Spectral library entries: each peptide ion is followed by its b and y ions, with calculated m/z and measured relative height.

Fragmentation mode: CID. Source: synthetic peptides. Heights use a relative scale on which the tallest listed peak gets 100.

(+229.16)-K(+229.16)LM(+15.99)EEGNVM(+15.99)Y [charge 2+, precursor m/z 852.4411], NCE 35
553.3200 : 17 (b5 2+)
587.4281 : 8 (b1)
638.8522 : 42 (b7 2+)
688.3864 : 100 (b8 2+)
761.9041 : 100 (b9 2+)
1105.6328 : 8 (b5)
1276.6971 : 8 (b7)
1375.7655 : 17 (b8)

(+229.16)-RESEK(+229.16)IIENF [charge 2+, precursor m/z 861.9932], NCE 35
386.2713 : 4 (b1)
515.3139 : 4 (b2)
522.2559 : 2 (y4)
544.8268 : 14 (b5 2+)
601.3689 : 25 (b6 2+)
635.3399 : 3 (y5)
657.9109 : 28 (b7 2+)
669.3611 : 2 (y9 2+)
722.4322 : 46 (b8 2+)
731.3885 : 16 (b4)
779.4537 : 100 (b9 2+)
992.5978 : 13 (y6)
1088.6465 : 1 (b5)
1121.6404 : 1 (y7)
1201.7305 : 2 (b6)
1208.6724 : 7 (y8)
1314.8146 : 3 (b7)
1337.7150 : 4 (y9)
1443.8572 : 1 (b8)

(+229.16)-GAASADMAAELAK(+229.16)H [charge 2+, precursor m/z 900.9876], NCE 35
287.1917 : 2 (b1)
358.2288 : 3 (b2)
429.2659 : 7 (b3)
513.3347 : 6 (y2)
516.2979 : 5 (b4)
584.3718 : 6 (y3)
587.3350 : 4 (b5)
697.4558 : 10 (y4)
702.3620 : 36 (b6)
823.4528 : 100 (b13 2+)
826.4984 : 6 (y5)
833.4025 : 12 (b7)
904.4396 : 3 (b8)
968.5726 : 6 (y7)
975.4767 : 7 (b9)
1099.6132 : 23 (y8)
1104.5193 : 12 (b10)
1214.6400 : 4 (y9)
1217.6034 : 10 (b11)
1285.6772 : 3 (y10)
1288.6405 : 9 (b12)
1372.7092 : 3 (y11)
1443.7463 : 2 (y12)
1645.8983 : 4 (b13)

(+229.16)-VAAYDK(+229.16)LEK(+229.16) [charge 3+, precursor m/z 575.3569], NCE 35
188.6415 : 1 (y1 2+)
329.2386 : 9 (b1)
376.2757 : 10 (y1)
400.2757 : 5 (b2)
471.3128 : 6 (b3)
488.3338 : 100 (y4 2+)
505.3183 : 6 (y2)
545.8472 : 3 (y5 2+)
553.8342 : 6 (b6 2+)
610.3762 : 3 (b7 2+)
618.4024 : 5 (y3)
627.3789 : 4 (y6 2+)
634.3762 : 3 (b4)
662.8975 : 11 (y7 2+)
674.8975 : 14 (b8 2+)
698.4160 : 38 (y8 2+)
749.4031 : 39 (b5)
975.6603 : 1 (y4)

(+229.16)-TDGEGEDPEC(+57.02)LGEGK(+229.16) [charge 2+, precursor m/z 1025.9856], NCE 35
331.2179 : 1 (b1)
376.2757 : 1 (y1)
433.2972 : 8 (y2)
446.2448 : 15 (b2)
503.2663 : 1 (b3)
562.3398 : 1 (y3)
619.3613 : 6 (y4)
632.3089 : 7 (b4)
689.3303 : 2 (b5)
732.4453 : 3 (y5)
818.3729 : 8 (b6)
892.4760 : 8 (y6)
933.3999 : 95 (b7)
1118.5713 : 100 (y8)
1159.4952 : 5 (b9)
1233.5983 : 7 (y9)
1319.5259 : 2 (b10)
1419.6624 : 7 (y11)
1432.6100 : 3 (b11)
1489.6315 : 1 (b12)
1605.7264 : 14 (y13)
1618.6741 : 6 (b13)
1675.6954 : 1 (b14)
1720.7533 : 2 (y14)

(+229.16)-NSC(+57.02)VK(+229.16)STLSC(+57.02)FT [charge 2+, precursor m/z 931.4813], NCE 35
344.2131 : 14 (b1)
427.1646 : 2 (y3)
431.2452 : 6 (b2)
567.8207 : 10 (b6 2+)
586.8128 : 2 (y8 2+)
591.2758 : 13 (b3)
618.3445 : 33 (b7 2+)
627.2807 : 1 (y5)
636.3470 : 3 (y9 2+)
674.8866 : 53 (b8 2+)
690.3442 : 12 (b4)
716.3623 : 15 (y10 2+)
718.4026 : 41 (b9 2+)
728.3284 : 6 (y6)
759.8783 : 45 (y11 2+)
798.4179 : 94 (b10 2+)
815.3604 : 7 (y7)
871.9521 : 100 (b11 2+)
1047.6022 : 11 (b5)
1134.6342 : 7 (b6)
1172.6183 : 17 (y8)
1235.6819 : 5 (b7)
1271.6866 : 7 (y9)
1348.7659 : 8 (b8)
1431.7173 : 8 (y10)
1435.7980 : 5 (b9)
1518.7494 : 9 (y11)

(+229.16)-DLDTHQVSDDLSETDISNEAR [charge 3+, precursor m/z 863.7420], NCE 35
246.1561 : 1 (y2)
345.1971 : 4 (b1)
406.2110 : 6 (b5 2+)
458.2812 : 4 (b2)
470.2403 : 29 (b6 2+)
489.2416 : 6 (y4)
517.7411 : 1 (y9 2+)
519.7745 : 3 (b7 2+)
561.2571 : 6 (y10 2+)
563.2905 : 9 (b8 2+)
573.3082 : 40 (b3)
576.2736 : 13 (y5)
617.7991 : 1 (y11 2+)
620.8040 : 22 (b9 2+)
674.3558 : 12 (b4)
675.3126 : 6 (y12 2+)
678.3174 : 43 (b10 2+)
689.3577 : 13 (y6)
732.8260 : 4 (y13 2+)
734.8595 : 35 (b11 2+)
776.3421 : 4 (y14 2+)
778.3755 : 18 (b12 2+)
804.3846 : 19 (y7)
811.4147 : 21 (b5)
825.8763 : 11 (y15 2+)
842.8968 : 100 (b13 2+)
889.9056 : 3 (y16 2+)
893.4207 : 6 (b14 2+)
905.4323 : 13 (y8)
939.4733 : 7 (b6)
950.9341 : 9 (b15 2+)
958.4351 : 3 (y17 2+)
1007.4761 : 18 (b16 2+)
1008.9589 : 19 (y18 2+)
1034.4749 : 12 (y9)
1038.5417 : 7 (b7)
1050.9922 : 7 (b17 2+)
1066.4723 : 2 (y19 2+)
1108.0137 : 2 (b18 2+)
1121.5070 : 21 (y10)
1123.0144 : 6 (y20 2+)
1125.5737 : 3 (b8)
1172.5349 : 11 (b19 2+)
1208.0535 : 18 (b20 2+)
1234.5909 : 9 (y11)
1240.6007 : 1 (b9)
1349.6179 : 8 (y12)
1464.6449 : 6 (y13)
1551.6769 : 12 (y14)
1650.7454 : 1 (y15)
1778.8038 : 1 (y16)

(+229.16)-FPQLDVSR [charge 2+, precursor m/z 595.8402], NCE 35
175.1190 : 5 (y1)
262.1510 : 2 (y2)
361.2194 : 82 (y3)
377.2386 : 50 (b1)
407.7245 : 2 (y7 2+)
474.2914 : 2 (b2)
476.2463 : 4 (y4)
589.3304 : 2 (y5)
602.3500 : 10 (b3)
715.4340 : 7 (b4)
717.3890 : 3 (y6)
814.4418 : 100 (y7)
830.4610 : 100 (b5)
929.5294 : 11 (b6)
1016.5614 : 10 (b7)

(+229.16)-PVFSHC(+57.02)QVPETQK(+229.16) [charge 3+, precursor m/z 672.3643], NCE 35
376.2757 : 4 (y1)
399.2290 : 2 (b5 2+)
416.2423 : 11 (y5 2+)
426.2914 : 1 (b2)
465.7765 : 4 (y6 2+)
479.2443 : 8 (b6 2+)
504.3343 : 4 (y2)
529.8058 : 3 (y7 2+)
543.2736 : 73 (b7 2+)
573.3598 : 2 (b3)
592.8078 : 100 (b8 2+)
605.3820 : 9 (y3)
609.8211 : 2 (y8 2+)
641.3342 : 2 (b9 2+)
660.3918 : 3 (b4)
705.8555 : 4 (b10 2+)
734.4246 : 3 (y4)
797.4507 : 9 (b5)
820.4086 : 2 (b12 2+)
831.4774 : 100 (y5)
930.5458 : 8 (y6)
957.4814 : 2 (b6)
1058.6044 : 2 (y7)
1085.5399 : 2 (b7)
1184.6084 : 7 (b8)